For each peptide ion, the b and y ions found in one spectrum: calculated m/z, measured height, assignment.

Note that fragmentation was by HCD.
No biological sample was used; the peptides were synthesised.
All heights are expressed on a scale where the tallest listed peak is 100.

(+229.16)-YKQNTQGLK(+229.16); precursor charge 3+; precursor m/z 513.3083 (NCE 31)
261.1679 2 b_2²⁺
325.1972 7 b_3²⁺
337.7236 2 y_4²⁺
376.2757 50 y_1
382.2186 6 b_4²⁺
388.2474 2 y_5²⁺
432.7425 20 b_5²⁺
489.3598 19 y_2
496.7718 4 b_6²⁺
509.2982 2 y_7²⁺
521.3285 44 b_2
525.2825 3 b_7²⁺
546.3813 100 y_3
649.3871 20 b_3
674.4398 35 y_4
763.4300 18 b_4
775.4875 13 y_5
864.4777 6 b_5
889.5305 2 y_6

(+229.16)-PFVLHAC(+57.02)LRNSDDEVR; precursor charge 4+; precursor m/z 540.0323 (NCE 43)
175.1190 43 y_1
274.1874 61 y_2
327.2230 3 b_1
403.2299 24 y_3
412.2550 7 b_5²⁺
447.7736 4 b_6²⁺
474.2914 100 b_2
491.2284 8 y_12³⁺
518.2569 20 y_4
527.7889 3 b_7²⁺
552.2756 3 y_9²⁺
573.3598 76 b_3
585.6331 2 b_13³⁺
632.2910 9 y_10²⁺
633.2839 5 y_5
667.8095 29 y_11²⁺
686.4438 29 b_4
720.3159 5 y_6
736.3390 13 y_12²⁺
792.8810 4 y_13²⁺
823.5027 1 b_5
834.3588 6 y_7
877.9459 1 b_13²⁺
915.9494 1 y_15²⁺

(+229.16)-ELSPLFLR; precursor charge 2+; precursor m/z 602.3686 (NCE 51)
175.1190 71 y_1
288.2030 9 y_2
359.2128 84 b_1
435.2714 5 y_3
472.2969 50 b_2
548.3555 2 y_4
559.3289 100 b_3
645.4083 8 y_5
656.3817 7 b_4
732.4403 4 y_6
769.4657 11 b_5
845.5244 6 y_7

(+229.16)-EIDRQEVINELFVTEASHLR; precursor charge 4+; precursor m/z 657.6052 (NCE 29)
175.1190 5 y_1
213.1346 1 y_3²⁺
256.6506 2 y_4²⁺
288.2030 3 y_2
292.1692 3 y_5²⁺
356.6905 2 y_6²⁺
407.2143 13 y_7²⁺
425.2619 5 y_3
456.7485 6 y_8²⁺
500.7667 3 b_6²⁺
512.2939 15 y_4
530.2827 4 y_9²⁺
550.3009 9 b_7²⁺
583.3311 26 y_5
587.3238 3 b_3
606.8429 14 b_8²⁺
663.8644 23 b_9²⁺
712.3737 24 y_6
728.3857 100 b_10²⁺
784.9277 91 b_11²⁺
813.4213 63 y_7
858.4619 58 b_12²⁺
907.9962 10 b_13²⁺
912.4897 25 y_8
958.5200 2 b_14²⁺
1023.0413 1 b_15²⁺
1059.5582 15 y_9

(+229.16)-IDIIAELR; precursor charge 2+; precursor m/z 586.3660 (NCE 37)
175.1190 44 y_1
288.2030 100 y_2
343.2543 14 b_1
417.2456 3 y_3
458.2812 55 b_2
488.2827 5 y_4
571.3653 39 b_3
601.3668 7 y_5
684.4493 37 b_4
714.4509 37 y_6
755.4865 40 b_5
829.4778 25 y_7
884.5291 63 b_6
997.6131 8 b_7

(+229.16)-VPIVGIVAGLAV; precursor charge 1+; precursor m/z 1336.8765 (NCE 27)
329.2386 43 b_1
539.3754 34 b_3
638.4438 58 b_4
808.5494 76 b_6
907.6178 76 b_7
978.6549 71 b_8
1008.6452 32 y_11
1035.6764 54 b_9
1148.7605 90 b_10
1219.7976 100 b_11

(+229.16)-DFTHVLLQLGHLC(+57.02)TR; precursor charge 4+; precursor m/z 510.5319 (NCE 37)
175.1190 11 y_1
276.1666 7 y_2
343.6738 39 y_5²⁺
345.1971 19 b_1
365.6897 98 b_4²⁺
372.1845 10 y_6²⁺
415.2239 62 b_5²⁺
428.7265 9 y_7²⁺
436.1973 44 y_3
471.7660 50 b_6²⁺
482.9381 4 y_12³⁺
492.2656 29 b_2
492.7558 8 y_8²⁺
497.6154 2 b_11³⁺
528.3080 21 b_7²⁺
549.2814 98 y_4
592.3373 19 b_8²⁺
593.3132 100 b_3
605.8399 17 y_10²⁺
648.8793 3 b_9²⁺
655.3741 8 y_11²⁺
677.3900 4 b_10²⁺
686.3403 30 y_5
723.9036 1 y_12²⁺
730.3721 32 b_4
743.3617 68 y_6
829.4406 6 b_5
856.4458 42 y_7
942.5247 3 b_6
984.5043 22 y_8
1055.6086 2 b_7
1097.5884 10 y_9
1210.6725 2 y_10

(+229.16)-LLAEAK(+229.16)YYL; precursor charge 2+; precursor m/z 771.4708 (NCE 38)
295.1652 3 y_2
343.2543 100 b_1
456.3383 58 b_2
527.3754 32 b_3
542.8602 58 b_6²⁺
624.3918 53 b_7²⁺
656.4180 46 b_4
705.9235 32 b_8²⁺
727.4551 26 b_5
815.4865 17 y_4
886.5236 23 y_5
1015.5662 13 y_6
1086.6033 29 y_7
1199.6874 28 y_8

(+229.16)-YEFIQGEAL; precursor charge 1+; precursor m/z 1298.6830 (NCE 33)
393.2336 22 b_1
517.2617 2 y_5
522.2761 72 b_2
669.3445 100 b_3
782.4286 67 b_4
910.4872 46 b_5
967.5087 19 b_6
1096.5513 38 b_7
1167.5884 17 b_8

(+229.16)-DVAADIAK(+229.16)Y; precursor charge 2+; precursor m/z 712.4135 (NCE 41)
345.1971 77 b_1
444.2656 32 b_2
515.3027 33 b_3
539.3391 20 y_2
586.3398 16 b_4
610.3762 21 y_3
621.8765 7 b_8²⁺
701.3668 100 b_5
723.4603 21 y_4
814.4508 19 b_6
838.4872 7 y_5
885.4879 14 b_7
909.5243 7 y_6
980.5614 8 y_7
1079.6299 5 y_8